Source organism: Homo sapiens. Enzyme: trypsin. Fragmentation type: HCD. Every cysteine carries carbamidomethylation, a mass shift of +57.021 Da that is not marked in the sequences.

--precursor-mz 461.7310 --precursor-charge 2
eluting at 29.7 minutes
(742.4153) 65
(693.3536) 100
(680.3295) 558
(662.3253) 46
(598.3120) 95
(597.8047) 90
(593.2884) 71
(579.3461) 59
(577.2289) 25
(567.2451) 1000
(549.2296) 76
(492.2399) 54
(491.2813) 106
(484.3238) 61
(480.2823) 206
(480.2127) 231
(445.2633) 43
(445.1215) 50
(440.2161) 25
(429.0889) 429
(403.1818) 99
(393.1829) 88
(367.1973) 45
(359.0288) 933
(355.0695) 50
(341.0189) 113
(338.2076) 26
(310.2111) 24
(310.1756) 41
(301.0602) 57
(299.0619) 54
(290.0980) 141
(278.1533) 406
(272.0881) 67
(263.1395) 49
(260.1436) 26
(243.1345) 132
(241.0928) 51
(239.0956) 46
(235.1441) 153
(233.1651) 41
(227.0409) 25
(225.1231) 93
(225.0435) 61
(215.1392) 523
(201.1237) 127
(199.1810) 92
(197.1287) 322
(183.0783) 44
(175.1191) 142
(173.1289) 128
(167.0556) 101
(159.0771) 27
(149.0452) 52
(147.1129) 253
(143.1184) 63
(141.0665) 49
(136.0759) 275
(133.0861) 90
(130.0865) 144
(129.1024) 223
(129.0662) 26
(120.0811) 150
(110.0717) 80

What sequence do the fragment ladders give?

Precursor neutral mass is 921.447 Da (m/z 461.7310, charge state 2+).

y ions, from the C-terminus, starting at water plus a proton (19.018):
y1 147.1129: +128.0951 = K
y2 278.1533: +131.0404 = M
y3 393.1829: +115.0296 = D
y4 480.2127: +87.0298 = S
y5 567.2451: +87.0324 = S
y6 680.3295: +113.0844 = L/I
What remains between the final y ion and the whole peptide (MH+)? 242.13 = a gap consistent with E + L/I, or K + N

Sequence with mass gaps: [242.13 Da]LSSDMK. L = Leu or Ile.

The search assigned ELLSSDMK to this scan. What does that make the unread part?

The gap of 242.13 is EL, calculated 242.127.
Whole peptide: calculated 921.448 Da, measured 921.447.

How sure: 99%
Explained peaks:
mz,ion
129.1024,y1-H2O+
130.0865,y1-NH3+
147.1129,y1+
215.1392,a2+
225.1231,b2-H2O+
243.1345,b2+
260.1436,y2-H2O+
272.0881,int SSD-H2O
278.1533,y2+
290.0980,int SSD
338.2076,b3-H2O+
393.1829,y3+
403.1818,int LSSD
480.2127,y4+
549.2296,y5-H2O+
567.2451,y5+
662.3253,y6-H2O+
680.3295,y6+